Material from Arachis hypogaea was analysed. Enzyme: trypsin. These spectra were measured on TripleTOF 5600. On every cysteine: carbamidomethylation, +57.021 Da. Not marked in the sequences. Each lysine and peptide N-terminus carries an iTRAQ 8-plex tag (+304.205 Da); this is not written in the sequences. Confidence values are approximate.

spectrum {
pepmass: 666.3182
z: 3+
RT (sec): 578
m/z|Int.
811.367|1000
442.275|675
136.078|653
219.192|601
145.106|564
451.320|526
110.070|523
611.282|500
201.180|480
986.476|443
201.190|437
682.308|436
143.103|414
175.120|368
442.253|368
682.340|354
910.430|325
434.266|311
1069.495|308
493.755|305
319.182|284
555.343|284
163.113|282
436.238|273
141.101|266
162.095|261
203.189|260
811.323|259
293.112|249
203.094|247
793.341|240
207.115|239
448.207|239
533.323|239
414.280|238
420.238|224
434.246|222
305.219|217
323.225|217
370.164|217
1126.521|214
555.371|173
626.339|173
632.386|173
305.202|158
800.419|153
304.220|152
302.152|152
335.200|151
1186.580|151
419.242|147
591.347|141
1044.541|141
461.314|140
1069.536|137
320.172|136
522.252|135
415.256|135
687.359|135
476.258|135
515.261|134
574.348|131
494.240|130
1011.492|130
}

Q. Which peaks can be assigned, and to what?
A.
mz,ion
110.070,Imm-H
136.078,Imm-Y
175.120,y1
302.152,y3-NH3
335.200,b4++
414.280,a1
436.238,b6++
442.275,b1
448.207,y4
493.755,b7++
611.282,y5
682.308,y6
793.341,y7-H2O
811.367,y7
910.430,y8
986.476,b7
1011.492,y9
1069.536,b8-H2O
1126.521,y10
1186.580,b9

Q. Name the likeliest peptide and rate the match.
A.
1) HLGGSDDTVEAYESGR - 0.99

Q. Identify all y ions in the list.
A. y1, y4, y5, y6, y7, y8, y9 and y10.

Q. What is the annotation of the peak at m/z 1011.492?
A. The peak at m/z 1011.492 belongs to y9, i.e. the last 9 residues (TVEAYESGR), charge 1+.